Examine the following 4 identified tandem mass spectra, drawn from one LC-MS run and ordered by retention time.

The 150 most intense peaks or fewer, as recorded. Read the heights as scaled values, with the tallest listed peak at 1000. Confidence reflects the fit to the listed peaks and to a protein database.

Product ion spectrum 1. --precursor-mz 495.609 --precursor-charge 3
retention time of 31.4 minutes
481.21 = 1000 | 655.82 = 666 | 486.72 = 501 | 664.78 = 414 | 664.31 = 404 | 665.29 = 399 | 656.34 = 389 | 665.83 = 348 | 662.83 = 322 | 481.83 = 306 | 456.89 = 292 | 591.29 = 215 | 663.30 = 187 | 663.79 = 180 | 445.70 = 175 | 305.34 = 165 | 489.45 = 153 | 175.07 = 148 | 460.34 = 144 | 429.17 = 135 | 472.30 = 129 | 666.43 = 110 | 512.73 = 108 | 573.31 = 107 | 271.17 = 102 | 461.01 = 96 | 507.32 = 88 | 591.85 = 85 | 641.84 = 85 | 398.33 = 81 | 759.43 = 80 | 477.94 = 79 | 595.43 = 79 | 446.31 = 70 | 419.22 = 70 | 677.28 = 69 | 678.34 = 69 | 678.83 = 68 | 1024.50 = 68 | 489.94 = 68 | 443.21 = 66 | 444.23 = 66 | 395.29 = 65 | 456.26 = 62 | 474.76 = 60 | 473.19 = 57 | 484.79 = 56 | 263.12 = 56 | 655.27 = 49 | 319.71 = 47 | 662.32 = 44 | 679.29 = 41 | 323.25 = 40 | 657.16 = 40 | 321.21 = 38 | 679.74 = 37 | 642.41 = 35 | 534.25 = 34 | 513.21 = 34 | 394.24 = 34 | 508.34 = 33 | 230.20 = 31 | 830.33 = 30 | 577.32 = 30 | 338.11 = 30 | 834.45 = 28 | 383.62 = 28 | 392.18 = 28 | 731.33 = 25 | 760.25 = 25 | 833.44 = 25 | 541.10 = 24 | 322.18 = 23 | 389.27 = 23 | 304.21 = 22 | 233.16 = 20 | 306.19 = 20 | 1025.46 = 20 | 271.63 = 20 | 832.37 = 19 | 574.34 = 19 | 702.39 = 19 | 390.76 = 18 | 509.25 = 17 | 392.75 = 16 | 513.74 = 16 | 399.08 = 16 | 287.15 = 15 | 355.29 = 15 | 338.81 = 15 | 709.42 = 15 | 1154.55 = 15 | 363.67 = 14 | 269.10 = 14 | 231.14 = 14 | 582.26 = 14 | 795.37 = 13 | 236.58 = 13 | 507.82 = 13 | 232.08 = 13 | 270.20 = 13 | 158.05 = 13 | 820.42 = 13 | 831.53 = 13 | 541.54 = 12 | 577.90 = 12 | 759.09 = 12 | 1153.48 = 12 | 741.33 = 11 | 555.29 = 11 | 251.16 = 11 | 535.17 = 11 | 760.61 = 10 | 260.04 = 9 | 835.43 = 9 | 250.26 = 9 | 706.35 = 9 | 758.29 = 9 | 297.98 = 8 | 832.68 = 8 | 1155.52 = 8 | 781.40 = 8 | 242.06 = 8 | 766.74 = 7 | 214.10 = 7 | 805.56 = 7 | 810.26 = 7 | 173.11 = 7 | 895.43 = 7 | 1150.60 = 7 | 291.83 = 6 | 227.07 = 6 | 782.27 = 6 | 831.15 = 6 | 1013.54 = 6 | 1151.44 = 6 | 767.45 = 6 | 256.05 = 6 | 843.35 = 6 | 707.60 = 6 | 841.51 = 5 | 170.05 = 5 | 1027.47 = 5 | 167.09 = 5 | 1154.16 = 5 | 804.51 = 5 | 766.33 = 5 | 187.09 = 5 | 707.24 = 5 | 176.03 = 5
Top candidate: (+304.21)-RPPAGETPAER
Confidence: 99%
Competing matches: n/a
Molecular formula: C57[13C]7H106N18[15N]2O20
Annotation: y1 (175.07) | y2 (304.21) | b6^2 (456.89) | y4 (472.30) | b7^2 (507.32) | y10^2 (512.73) | y5 (573.31) | y5 isotope (574.34) | b9^2 (591.29) | b10^2 (655.82) | y7 (759.43) | y7 isotope (760.25) | y8 (830.33) | y8 isotope (831.15) | y10 (1024.50) | y10 isotope (1025.46)

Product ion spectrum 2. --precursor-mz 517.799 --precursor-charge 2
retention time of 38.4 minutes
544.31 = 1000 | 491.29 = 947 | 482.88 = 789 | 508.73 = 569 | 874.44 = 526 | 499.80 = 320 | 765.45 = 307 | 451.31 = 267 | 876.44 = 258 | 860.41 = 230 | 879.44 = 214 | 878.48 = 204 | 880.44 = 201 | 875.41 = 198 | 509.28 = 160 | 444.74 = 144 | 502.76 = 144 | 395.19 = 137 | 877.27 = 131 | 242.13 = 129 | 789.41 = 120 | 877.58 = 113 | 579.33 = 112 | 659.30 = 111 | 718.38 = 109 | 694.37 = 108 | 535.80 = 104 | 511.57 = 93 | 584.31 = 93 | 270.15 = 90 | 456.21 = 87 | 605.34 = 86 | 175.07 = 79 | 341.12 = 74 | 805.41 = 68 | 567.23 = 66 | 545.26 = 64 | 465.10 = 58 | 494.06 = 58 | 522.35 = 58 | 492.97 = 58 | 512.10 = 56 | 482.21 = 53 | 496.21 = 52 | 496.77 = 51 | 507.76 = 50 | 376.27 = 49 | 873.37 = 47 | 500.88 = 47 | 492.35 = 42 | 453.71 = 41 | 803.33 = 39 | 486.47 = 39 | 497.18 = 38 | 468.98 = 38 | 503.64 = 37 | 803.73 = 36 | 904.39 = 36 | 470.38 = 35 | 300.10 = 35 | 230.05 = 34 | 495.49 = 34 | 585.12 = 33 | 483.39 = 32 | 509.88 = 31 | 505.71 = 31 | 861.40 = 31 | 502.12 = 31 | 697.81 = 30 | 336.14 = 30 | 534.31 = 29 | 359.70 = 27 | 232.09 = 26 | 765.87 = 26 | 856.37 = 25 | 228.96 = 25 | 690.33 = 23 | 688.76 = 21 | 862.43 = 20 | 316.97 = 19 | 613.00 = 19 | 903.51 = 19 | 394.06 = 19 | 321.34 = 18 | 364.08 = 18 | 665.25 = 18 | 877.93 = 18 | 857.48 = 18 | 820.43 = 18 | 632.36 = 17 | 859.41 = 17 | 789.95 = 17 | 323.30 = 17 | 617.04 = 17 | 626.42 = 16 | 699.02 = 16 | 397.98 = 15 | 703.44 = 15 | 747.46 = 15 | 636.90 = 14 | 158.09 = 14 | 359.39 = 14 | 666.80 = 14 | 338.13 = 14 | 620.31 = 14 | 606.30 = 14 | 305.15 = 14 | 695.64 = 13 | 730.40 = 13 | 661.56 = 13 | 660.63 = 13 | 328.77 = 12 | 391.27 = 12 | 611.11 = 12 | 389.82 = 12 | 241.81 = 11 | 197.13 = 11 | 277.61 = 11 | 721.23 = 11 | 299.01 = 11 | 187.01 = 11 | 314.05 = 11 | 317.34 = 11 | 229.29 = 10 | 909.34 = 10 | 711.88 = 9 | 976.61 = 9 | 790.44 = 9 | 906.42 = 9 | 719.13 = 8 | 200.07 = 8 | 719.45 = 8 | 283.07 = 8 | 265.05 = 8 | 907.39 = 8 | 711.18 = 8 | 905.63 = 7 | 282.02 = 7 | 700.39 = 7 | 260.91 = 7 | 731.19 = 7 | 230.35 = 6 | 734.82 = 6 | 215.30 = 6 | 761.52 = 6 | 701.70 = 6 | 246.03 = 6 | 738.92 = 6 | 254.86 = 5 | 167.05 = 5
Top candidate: (+304.21)-ADGGLAAR
Confidence: 98%
Competing matches: n/a
Molecular formula: C37[13C]7H76N12[15N]2O14
Annotation: y1 (175.07) | y3-NH3 (300.10) | b1 (376.27) | b2 (491.29) | b2 isotope (492.35) | p-H2O^2 (508.73) | y6 (544.31) | y6 isotope (545.26) | b4 (605.34) | b4 isotope (606.30) | y7 (659.30) | b5 (718.38) | b6 (789.41) | b7 (860.41) | b7 isotope (861.40)

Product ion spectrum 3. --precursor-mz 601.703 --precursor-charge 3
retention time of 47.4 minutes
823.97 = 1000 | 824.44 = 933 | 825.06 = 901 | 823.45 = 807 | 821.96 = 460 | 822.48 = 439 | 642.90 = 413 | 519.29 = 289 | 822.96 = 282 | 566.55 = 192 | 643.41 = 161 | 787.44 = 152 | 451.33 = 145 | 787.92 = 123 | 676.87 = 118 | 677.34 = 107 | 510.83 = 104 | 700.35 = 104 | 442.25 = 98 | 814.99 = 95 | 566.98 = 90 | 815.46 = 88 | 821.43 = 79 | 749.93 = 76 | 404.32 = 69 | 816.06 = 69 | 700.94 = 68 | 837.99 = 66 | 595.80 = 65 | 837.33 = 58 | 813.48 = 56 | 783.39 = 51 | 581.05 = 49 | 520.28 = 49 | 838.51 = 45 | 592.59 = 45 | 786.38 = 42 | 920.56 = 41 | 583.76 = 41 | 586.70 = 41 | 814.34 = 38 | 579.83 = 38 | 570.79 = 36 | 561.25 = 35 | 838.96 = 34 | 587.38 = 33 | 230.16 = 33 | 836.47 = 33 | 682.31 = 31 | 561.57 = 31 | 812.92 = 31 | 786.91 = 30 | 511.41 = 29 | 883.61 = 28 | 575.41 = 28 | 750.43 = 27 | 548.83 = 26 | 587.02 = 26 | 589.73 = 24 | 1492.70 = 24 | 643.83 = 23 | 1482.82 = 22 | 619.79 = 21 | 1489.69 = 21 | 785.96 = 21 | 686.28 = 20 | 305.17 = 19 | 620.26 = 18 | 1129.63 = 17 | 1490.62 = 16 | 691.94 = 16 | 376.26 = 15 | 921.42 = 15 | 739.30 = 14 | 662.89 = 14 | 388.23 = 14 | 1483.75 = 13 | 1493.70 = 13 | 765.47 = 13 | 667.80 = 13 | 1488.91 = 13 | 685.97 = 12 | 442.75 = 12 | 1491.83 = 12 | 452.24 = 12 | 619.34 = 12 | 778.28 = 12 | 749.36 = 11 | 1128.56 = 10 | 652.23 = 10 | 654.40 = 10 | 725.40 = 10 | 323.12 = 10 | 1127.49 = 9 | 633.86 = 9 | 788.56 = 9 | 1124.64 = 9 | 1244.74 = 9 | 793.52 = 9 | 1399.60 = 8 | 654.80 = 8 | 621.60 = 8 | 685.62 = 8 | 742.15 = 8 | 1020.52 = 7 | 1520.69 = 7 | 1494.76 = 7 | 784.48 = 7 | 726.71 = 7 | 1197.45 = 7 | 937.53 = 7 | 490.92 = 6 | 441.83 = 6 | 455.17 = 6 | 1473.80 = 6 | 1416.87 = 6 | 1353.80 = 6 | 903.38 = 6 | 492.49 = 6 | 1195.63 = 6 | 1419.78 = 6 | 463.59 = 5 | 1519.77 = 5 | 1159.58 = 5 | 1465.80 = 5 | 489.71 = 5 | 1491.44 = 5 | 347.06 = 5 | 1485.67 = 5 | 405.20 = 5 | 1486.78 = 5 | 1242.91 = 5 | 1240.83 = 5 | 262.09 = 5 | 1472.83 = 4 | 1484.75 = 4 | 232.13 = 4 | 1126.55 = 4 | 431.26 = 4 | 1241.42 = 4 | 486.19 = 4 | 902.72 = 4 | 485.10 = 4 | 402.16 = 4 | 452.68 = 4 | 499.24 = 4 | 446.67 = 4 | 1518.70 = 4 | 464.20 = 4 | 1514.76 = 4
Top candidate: (+304.21)-VDYTHK(+304.21)K(+304.21)
Confidence: 90%
Competing matches: n/a
Molecular formula: C64[13C]21H138N14[15N]6O21
Annotation: b1 (404.32) | b1 isotope (405.20) | y2^2 (442.25) | y1 (451.33) | y1 isotope (452.24) | y3^2 (510.83) | b2 (519.29) | b2 isotope (520.28) | y4^2 (561.57) | y5^2 (642.90) | b6^2 (676.87) | b3 (682.31) | y6^2 (700.35) | b4 (783.39) | b4 isotope (784.48) | y2 (883.61) | b5 (920.56) | b5 isotope (921.42)

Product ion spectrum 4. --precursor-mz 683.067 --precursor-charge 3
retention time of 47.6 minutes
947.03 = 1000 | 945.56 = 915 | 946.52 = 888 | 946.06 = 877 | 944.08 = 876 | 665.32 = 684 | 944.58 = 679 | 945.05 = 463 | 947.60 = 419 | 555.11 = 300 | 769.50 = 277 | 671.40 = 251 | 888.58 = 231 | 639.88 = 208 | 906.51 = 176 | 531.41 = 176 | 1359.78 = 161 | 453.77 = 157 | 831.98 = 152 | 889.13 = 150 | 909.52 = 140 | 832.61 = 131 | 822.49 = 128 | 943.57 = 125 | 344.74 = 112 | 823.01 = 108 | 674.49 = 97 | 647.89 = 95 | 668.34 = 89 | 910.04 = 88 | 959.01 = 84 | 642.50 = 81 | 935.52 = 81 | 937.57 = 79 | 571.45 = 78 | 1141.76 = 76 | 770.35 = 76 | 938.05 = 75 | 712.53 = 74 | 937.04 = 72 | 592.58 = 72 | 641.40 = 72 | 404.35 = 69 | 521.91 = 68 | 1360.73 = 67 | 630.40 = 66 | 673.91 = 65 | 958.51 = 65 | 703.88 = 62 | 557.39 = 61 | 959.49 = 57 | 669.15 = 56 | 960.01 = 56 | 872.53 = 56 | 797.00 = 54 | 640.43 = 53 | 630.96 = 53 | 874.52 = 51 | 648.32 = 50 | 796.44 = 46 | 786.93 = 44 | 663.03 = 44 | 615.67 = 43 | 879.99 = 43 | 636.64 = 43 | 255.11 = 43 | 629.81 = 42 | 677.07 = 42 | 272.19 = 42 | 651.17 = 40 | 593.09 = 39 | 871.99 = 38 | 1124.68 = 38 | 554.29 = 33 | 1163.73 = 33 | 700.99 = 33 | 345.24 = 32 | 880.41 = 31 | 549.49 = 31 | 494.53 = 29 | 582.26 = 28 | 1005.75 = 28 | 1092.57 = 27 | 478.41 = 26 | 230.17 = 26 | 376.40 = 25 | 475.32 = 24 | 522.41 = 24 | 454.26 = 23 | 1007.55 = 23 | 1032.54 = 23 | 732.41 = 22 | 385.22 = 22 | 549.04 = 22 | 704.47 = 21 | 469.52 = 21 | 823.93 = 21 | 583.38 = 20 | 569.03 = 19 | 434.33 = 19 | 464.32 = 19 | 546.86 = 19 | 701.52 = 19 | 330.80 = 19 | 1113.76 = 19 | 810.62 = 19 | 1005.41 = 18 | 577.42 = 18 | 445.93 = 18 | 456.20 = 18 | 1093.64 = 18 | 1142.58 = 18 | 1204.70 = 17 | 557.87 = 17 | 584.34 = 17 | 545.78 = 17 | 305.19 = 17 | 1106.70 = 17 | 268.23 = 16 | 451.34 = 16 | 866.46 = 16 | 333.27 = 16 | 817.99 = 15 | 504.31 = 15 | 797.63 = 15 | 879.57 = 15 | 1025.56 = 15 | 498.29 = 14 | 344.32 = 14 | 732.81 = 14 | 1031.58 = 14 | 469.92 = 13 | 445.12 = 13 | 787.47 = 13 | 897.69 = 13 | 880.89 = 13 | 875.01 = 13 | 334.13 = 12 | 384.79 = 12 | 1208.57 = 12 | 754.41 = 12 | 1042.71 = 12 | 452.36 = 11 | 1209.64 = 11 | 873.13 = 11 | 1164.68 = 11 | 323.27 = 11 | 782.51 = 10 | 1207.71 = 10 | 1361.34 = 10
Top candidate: (+304.21)-VAGRPVASVHGAGQALPR
Confidence: 99%
Competing matches: n/a
Molecular formula: C83[13C]7H152N28[15N]2O24
Annotation: y2 (272.19) | b4^2 (344.74) | b1 (404.35) | y9^2 (453.77) | b2 (475.32) | b14^3 (531.41) | b15^3 (555.11) | b9^2 (571.45) | b10^2 (639.88) | y6 (641.40) | b11^2 (668.34) | b4-NH3 or y14-H2O^2 (671.40) | y7 (712.53) | b13^2 (732.41) | y8 (769.50) | y8 isotope (770.35) | y16^2 (786.93) | b14^2 (796.44) | y17^2 (822.49) | b15^2 (831.98) | b16^2 (888.58) | y9 (906.51) | b17^2 (937.04) | y11 (1092.57) | y11 isotope (1093.64) | b9 (1141.76) | b9 isotope (1142.58) | y12 (1163.73) | y12 isotope (1164.68) | y14 (1359.78) | y14 isotope (1360.73)

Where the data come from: Sample: Streptomyces formicae. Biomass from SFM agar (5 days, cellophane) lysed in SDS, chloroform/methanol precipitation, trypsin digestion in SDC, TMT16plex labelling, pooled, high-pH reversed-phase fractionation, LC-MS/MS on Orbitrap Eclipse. Sample conditions: material: whole-cell biomass; medium: SFM agar; time: 5 days growth. Protease: trypsin. Note that the data were acquired on Orbitrap Eclipse with CID fragmentation. The fragment scans are low resolution (about ±0.5 m/z).